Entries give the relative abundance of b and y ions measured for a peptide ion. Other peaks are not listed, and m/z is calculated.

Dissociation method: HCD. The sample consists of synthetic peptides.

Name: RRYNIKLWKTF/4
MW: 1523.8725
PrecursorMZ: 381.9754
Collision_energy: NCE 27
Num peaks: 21
157.11 2 b2^2
166.09 35 y1
267.13 8 y2
277.84 2 b6^3
295.66 23 b4^2
315.53 25 b7^3
347.70 5 y5^2
352.20 17 b5^2
377.56 4 b8^3
395.23 16 y3
416.25 100 b6^2
420.26 86 b9^3
453.94 40 b10^3
468.29 1 y7^2
472.79 13 b7^2
476.27 4 b3
565.83 32 b8^2
581.31 19 y4
590.32 2 b4
629.88 11 b9^2
694.39 6 y5

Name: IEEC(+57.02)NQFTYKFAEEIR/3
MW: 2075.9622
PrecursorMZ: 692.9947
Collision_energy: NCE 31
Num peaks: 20
175.12 16 y1
243.13 66 b2
288.20 34 y2
372.18 5 b3
417.25 11 y3
446.75 5 y7^2
546.29 15 y4
578.80 6 y9^2
617.33 27 y5
652.34 13 y10^2
716.37 14 y11^2
764.39 57 y6
773.39 25 y12^2
853.40 56 y13^2
892.49 27 y7
917.93 100 y14^2
982.45 72 y15^2
1055.55 26 y8
1156.60 37 y9
1303.67 23 y10

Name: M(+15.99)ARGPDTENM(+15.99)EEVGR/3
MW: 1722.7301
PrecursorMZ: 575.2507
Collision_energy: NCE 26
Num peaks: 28
175.12 6 y1
219.08 1 b2
232.14 55 y2
322.64 10 b6^2
331.21 41 y3
368.67 24 y6^2
373.17 19 b7^2
375.18 9 b3
425.69 58 y7^2
432.20 2 b4
437.69 22 b8^2
460.25 70 y4
490.21 5 y8^2
494.71 34 b9^2
540.73 5 y9^2
568.23 52 b10^2
589.29 100 y5
632.75 10 b11^2
644.28 37 b6
675.29 2 y12^2
697.27 8 b12^2
736.33 43 y6
745.33 40 b7
753.34 4 y13^2
850.37 55 y7
874.37 68 b8
979.41 6 y8
988.42 20 b9

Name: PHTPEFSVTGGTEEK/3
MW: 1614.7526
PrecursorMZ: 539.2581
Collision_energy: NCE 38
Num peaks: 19
147.11 32 y1
203.10 19 y3^2
235.12 100 b2
276.16 24 y2
281.63 7 b5^2
336.17 36 b3
355.17 7 b6^2
398.68 6 b7^2
405.20 9 y3
506.25 11 y4
562.26 30 b5
563.27 32 y5
620.29 73 y6
691.33 20 y13^2
709.33 10 b6
721.34 89 y7
796.36 19 b7
820.40 13 y8
907.44 7 y9

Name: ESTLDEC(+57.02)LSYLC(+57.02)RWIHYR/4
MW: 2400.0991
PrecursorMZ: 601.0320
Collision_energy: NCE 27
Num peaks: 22
175.12 2 y1
217.08 11 b2
364.18 1 y7^3
456.23 2 y9^3
465.76 2 y6^2
475.24 2 y3
485.24 6 y10^3
522.94 2 y11^3
545.77 6 y7^2
576.28 20 y12^3
602.31 17 y8^2
619.30 13 y13^3
657.64 56 y14^3
683.85 35 y9^2
695.33 19 y15^3
727.36 100 y10^2
729.02 7 y16^3
783.90 42 y11^2
863.92 37 y12^2
928.44 10 y13^2
985.95 24 y14^2
1042.50 2 y15^2